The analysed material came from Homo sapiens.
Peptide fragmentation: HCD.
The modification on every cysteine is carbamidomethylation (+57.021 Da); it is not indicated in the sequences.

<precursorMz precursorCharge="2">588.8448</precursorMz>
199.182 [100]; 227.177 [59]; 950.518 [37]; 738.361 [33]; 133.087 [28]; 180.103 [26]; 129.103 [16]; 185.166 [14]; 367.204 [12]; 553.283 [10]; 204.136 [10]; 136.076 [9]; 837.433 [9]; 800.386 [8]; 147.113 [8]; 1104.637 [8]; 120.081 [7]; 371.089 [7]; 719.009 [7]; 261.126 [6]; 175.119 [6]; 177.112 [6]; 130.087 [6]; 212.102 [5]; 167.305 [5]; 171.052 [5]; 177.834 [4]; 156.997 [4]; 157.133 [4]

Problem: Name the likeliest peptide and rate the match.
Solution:
  LIIVNAWYGK 0.99

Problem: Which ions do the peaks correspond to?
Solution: 147.113 y1, 204.136 y2, 367.204 y3, 553.283 y4, 738.361 y6, 837.433 y7, 950.518 y8, 227.177 b2, 129.103 y1-H2O, 130.087 y1-NH3, 199.182 a2, 136.076 imm(Y)